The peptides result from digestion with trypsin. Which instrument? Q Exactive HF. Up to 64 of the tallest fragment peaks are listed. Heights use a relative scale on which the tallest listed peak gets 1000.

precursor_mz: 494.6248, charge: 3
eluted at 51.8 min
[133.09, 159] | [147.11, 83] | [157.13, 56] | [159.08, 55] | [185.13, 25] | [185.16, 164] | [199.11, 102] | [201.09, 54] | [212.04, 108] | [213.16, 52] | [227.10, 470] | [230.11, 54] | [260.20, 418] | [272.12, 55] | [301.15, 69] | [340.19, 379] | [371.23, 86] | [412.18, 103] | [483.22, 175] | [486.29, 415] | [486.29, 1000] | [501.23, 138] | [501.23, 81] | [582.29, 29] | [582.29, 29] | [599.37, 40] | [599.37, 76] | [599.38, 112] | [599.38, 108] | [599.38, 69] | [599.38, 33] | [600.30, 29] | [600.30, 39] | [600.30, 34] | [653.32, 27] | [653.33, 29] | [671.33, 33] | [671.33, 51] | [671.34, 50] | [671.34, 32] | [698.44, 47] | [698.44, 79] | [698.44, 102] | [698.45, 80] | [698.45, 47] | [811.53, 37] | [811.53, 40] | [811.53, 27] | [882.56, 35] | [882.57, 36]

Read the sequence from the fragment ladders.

The 3+ precursor ion, m/z 494.6248, has neutral mass 1480.853 Da.

For the y series, read from the C-terminus and start from water plus a proton (19.018):
y1 147.11: +128.09 = K
y2 260.20: +113.09 = L/I
y4 486.29: +226.09 = perhaps E + P (order unknown)
y5 599.38: +113.09 = L/I
y6 698.44: +99.06 = V
y7 811.53: +113.09 = L/I
y8 882.57: +71.04 = A
What remains between the final y ion and the whole peptide (MH+)? 599.29 = a gap that this step does not resolve

Take a proton (1.007) as the start and read the b series from the N-terminus:
b2 159.08: +158.07 = perhaps A + S, or G + T (order unknown)
b3 230.11: +71.03 = A
b4 301.15: +71.04 = A
b6 501.23: +200.08 = perhaps A + E (order unknown)
b7 600.30: +99.07 = V
b8 671.34: +71.04 = A

These steps get as far as [158.07 Da]AA[200.08 Da]VALVL[226.09 Da]LK, leaving the gaps open. L stands for leucine or isoleucine, which have the same mass.

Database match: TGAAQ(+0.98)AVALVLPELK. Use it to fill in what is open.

Gap 158.07 -> TG (158.069)
Gap 200.08 -> Q(+0.98)A (200.080)
Gap 226.09 -> PE (226.095)
Calculated mass 1480.850 Da; observed 1480.853 Da.

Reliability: 0.98
Peak annotations: 486.29 [y4], 227.10 [internal PE], 260.20 [y2], 340.19 [internal LPE], 483.22 [b6-H2O], 185.16 [internal LV-CO], 501.23 [b6], 599.38 [y5], 412.18 [b5-H2O], 698.44 [y6], 199.11 [internal PE-CO], 371.23 [y3-H2O], 147.11 [y1], 301.15 [b4], 157.13 [internal AL-CO], 272.12 [internal AAQ(+0.98)], 159.08 [b2], 201.09 [internal AQ(+0.98)], 230.11 [b3], 213.16 [internal LV], 671.34 [b8], 811.53 [y7], 600.30 [b7], 882.57 [y8], 653.33 [b8-H2O], 582.29 [b7-H2O], 185.13 [internal AL]